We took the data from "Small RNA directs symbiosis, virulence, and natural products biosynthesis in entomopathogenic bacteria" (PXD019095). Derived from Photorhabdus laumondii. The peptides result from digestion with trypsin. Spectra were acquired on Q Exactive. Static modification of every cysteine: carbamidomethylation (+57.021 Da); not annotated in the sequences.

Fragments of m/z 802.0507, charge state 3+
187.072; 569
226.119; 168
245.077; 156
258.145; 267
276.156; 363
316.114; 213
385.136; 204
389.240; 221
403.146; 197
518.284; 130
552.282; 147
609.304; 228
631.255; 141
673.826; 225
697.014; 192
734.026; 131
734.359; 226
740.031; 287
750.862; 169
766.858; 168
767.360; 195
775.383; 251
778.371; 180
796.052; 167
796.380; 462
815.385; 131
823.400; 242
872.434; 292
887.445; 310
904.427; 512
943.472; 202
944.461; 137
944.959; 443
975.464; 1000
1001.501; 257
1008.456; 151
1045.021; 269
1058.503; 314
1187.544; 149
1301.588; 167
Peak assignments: 187.072 [b(2)], 245.077 [internal DE], 258.145 [y(2)-H2O], 276.156 [y(2)], 316.114 [b(3)], 385.136 [b(4)-H2O], 389.240 [y(3)], 403.146 [b(4)], 518.284 [y(4)], 552.282 [y(9)++], 609.304 [y(10)++], 631.255 [b(6)], 673.826 [y(11)++], 697.014 [y(18)+++], 740.031 [y(19)+++], 750.862 [b(14)++], 766.858 [y(13)++], 767.360 [y(13)++ iso1], 775.383 [y(6)], 778.371 [y(20)+++], 796.052 [p-H2O+++], 796.380 [p-NH3+++], 815.385 [b(15)++], 823.400 [y(14)++], 872.434 [b(8)], 887.445 [y(15)++], 904.427 [y(7)], 943.472 [b(9)], 944.461 [b(9) iso1], 944.959 [y(16)++], 975.464 [y(8)], 1001.501 [y(17)++], 1008.456 [b(18)++], 1045.021 [y(18)++], 1058.503 [b(10)], 1187.544 [b(11)], 1301.588 [b(12)]
Proposed sequence: ADESLDKLADENKAEQEEIEK
Estimated probability: 99%
Molecular formula: C99H162N26O43; Calculated mass: 2403.1289 Da; Explained intensity: 95%; Bond coverage: 18 of 20; Organism: Photorhabdus laumondii; Precursor neutral mass: 2403.130 Da